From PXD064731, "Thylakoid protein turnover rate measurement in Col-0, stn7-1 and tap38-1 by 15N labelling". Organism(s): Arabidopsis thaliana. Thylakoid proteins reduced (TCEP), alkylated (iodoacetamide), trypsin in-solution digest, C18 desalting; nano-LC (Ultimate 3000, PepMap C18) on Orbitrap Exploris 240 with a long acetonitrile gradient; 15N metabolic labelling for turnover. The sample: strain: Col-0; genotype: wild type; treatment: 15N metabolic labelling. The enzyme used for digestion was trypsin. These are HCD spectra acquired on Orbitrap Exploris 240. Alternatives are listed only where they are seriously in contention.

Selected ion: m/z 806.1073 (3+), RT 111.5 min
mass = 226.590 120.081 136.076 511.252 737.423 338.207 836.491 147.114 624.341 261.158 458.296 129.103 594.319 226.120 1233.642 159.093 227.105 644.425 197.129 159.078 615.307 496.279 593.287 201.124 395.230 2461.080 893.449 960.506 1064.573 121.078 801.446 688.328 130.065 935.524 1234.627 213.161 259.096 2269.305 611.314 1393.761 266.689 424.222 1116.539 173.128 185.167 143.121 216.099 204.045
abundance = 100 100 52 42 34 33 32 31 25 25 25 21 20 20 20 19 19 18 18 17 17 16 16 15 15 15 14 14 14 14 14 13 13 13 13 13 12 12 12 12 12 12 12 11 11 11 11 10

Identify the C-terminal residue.
K = lysine.

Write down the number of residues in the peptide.
Residue count: 22.

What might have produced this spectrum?
1. (pyro)-QILGTDLDALSLEEVVLLSYNK (confidence 99%)

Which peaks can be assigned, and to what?
y1+ +K = 147.114; y2+ +N = 261.158; y3+ +Y = 424.222; y4+ +S = 511.252; y5+ +L = 624.341; y6+ +L = 737.423; y7+ +V = 836.491; y12+ = 1393.761; b3+ +(pyro)-QIL = 338.207; b4+ +G = 395.230; b5+ +T = 496.279; b6+ +D = 611.314; y1-H2O+ = 129.103; b6-H2O+ = 593.287; a2+ = 197.129; immonium Y = 136.076

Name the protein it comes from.
Superoxide dismutase [Fe] 2, chloroplastic (FSD2, Q9LU64), residues 92 to 113 (shared; other genes: 3).

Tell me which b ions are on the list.
b3, b4, b5 and b6.

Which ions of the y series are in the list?
y1, y2, y3, y4, y5, y6, y7 and y12.

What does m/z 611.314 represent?
m/z 611.314: b6+, the first 6 residues (QILGTD), charge 1+.